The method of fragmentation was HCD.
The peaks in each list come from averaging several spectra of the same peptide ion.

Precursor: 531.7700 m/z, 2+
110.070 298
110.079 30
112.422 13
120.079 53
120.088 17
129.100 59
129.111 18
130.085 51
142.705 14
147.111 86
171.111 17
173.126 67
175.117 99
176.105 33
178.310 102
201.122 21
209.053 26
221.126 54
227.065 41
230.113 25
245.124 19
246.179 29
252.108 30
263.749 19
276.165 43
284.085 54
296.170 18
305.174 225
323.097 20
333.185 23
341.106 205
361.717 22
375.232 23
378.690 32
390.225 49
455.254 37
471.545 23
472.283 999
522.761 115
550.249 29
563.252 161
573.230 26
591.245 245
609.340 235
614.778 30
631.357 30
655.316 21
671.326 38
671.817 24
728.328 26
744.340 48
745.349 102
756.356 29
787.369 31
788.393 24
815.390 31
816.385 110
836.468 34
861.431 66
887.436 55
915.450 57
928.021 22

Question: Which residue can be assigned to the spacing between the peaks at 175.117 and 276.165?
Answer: The gap is 101.048, which matches threonine (T), residue mass 101.048.

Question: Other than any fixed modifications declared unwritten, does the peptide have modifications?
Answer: Yes; cyclisation to pyroglutamate on E1 and deamidation on N2.

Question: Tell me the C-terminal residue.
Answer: Arginine, written R.

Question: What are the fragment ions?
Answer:
* 175.117 = y1 +R
* 276.165 = y2 +T
* 375.232 = y3 +V
* 472.283 = y4 +P
* 609.340 = y5 +H
* 305.174 = y5²⁺
* 361.717 = y6²⁺ +L
* 390.225 = y7²⁺ +G
* 836.468 = y8 +G
* 227.065 = b2 +E(-18.01)N(+0.98)
* 284.085 = b3 +G
* 341.106 = b4 +G
* 591.245 = b6 +LH
* 787.369 = b8 +PV
* 455.254 = y4-NH3
* 296.170 = y5-H2O²⁺
* 209.053 = b2-H2O
* 323.097 = b4-H2O
* 573.230 = b6-H2O
* 563.252 = a6
* 522.761 = precursor-H2O²⁺
* 171.111 = internal GL
* 173.126 = internal VT-CO
* 201.122 = internal VT
* 110.070 = imm. H
* 129.111 = imm. R

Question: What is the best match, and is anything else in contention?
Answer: E(-18.01)N(+0.98)GGLHPVTR
Reliability: 99%